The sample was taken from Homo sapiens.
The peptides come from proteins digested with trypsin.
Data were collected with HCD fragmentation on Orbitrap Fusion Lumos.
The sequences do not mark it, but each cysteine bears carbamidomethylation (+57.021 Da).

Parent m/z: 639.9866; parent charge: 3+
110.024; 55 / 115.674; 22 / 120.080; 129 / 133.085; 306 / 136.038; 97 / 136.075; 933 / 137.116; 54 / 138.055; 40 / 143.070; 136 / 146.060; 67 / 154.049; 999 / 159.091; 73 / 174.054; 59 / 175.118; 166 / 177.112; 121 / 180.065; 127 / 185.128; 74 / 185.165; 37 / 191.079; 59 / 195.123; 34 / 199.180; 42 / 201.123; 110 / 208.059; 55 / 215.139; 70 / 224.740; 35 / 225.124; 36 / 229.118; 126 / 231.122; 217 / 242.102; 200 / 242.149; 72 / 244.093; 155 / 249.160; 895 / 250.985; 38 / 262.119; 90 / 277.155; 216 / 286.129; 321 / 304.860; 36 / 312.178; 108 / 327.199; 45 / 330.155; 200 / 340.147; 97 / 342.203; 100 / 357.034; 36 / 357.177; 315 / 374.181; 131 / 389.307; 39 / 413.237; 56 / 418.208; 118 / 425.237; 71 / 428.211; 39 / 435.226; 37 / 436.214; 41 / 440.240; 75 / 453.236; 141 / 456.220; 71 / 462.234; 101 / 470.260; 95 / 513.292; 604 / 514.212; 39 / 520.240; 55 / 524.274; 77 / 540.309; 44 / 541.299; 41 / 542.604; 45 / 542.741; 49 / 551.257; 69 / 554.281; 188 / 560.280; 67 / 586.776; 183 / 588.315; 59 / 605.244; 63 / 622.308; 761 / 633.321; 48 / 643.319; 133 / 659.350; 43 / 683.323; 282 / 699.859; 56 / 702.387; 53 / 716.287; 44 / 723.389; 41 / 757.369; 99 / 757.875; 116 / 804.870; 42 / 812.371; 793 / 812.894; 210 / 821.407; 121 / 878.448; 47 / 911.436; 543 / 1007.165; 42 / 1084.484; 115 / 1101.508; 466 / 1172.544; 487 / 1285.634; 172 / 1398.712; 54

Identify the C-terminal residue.
R (arginine).

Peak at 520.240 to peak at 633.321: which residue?
The peaks are 113.081 apart, matching leucine or isoleucine (L/I) with residue mass 113.084.

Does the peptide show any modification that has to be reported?
Yes. Reportable: oxidation to kynurenine on W8.

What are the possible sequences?
YLQDLLAW(+3.99)VEENQHR [90%]

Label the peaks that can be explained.
imm(Y) at 136.075, imm(W) at 159.091, y1 at 175.118, internal-LA at 185.128, internal-DL-CO at 201.123, internal-DL at 229.118, internal-LQ at 242.149, internal-QD at 244.093, a2 at 249.160, internal-AW(+3.99) at 262.119, b2 at 277.155, y2 at 312.178, internal-DLL at 342.203, internal-LQD at 357.177, internal-DLLA at 413.237, y3 at 440.240, y7++ at 456.220, internal-LQDL at 470.260, b4 at 520.240, y8-NH3++ at 542.741, y8++ at 551.257, y4 at 554.281, y9++ at 586.776, b5 at 633.321, y10++ at 643.319, y5 at 683.323, y11++ at 699.859, y12++ at 757.369, y12++ 13C at 757.875, y6 at 812.371, y13-NH3++ at 812.894, y13++ at 821.407, y7 at 911.436, y8-NH3 at 1084.484, y8 at 1101.508, y9 at 1172.544, y10 at 1285.634, y11 at 1398.712

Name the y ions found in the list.
y1, y2, y3, y4, y5, y6, y7, y8, y9, y10, y11, y12 and y13.

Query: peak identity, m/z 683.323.
m/z 683.323 represents y5, namely the last 5 residues (ENQHR), charge 1+.